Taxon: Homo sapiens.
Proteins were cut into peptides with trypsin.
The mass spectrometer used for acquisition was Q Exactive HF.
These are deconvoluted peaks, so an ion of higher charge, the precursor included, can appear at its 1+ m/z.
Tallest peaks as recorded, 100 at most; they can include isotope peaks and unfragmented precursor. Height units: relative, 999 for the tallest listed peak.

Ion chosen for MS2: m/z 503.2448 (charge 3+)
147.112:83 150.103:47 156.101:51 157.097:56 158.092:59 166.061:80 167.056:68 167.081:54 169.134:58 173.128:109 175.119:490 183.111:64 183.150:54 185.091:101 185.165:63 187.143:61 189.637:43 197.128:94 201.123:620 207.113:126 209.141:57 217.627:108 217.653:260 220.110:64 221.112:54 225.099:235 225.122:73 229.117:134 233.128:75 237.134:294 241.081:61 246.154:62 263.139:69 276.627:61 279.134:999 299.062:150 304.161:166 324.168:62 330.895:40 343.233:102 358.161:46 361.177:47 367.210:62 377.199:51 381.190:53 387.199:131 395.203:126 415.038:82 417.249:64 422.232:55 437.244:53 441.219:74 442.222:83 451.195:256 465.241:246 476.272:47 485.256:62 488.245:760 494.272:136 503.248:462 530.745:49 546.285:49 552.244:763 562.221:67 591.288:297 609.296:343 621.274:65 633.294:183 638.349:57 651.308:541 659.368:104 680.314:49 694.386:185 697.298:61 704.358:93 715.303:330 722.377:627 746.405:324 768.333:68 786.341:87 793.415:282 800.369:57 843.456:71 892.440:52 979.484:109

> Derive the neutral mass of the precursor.
The value is 1506.713 Da, the product of (m/z − 1.00728) and 3.

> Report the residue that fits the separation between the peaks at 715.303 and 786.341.
The gap comes to 71.038. The residue that fits is alanine (A), residue mass 71.037.

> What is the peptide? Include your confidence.
DIVHSGLAYTM(ox)ER - 99%

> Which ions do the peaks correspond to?
y1-NH3 158.092
y1 175.119
a2 201.123
b2 229.117
b4 2+ 233.128
y4 2+ 276.627
y2 304.161
internal VHS 324.168
y5 2+ 358.161
internal VHSG 381.190
y3-CH4SO 387.199
internal HSGL 395.203
y7-H2O 2+ 441.219
y3 451.195
b4 465.241
y4-CH4SO 488.245
y4 552.244
b6-H2O 591.288
b6 609.296
y5-CH4SO 651.308
a7 694.386
y5-H2O 697.298
b7-H2O 704.358
y5 715.303
b7 722.377
y6-H2O 768.333
y6 786.341
b8 793.415
y9-CH4SO 979.484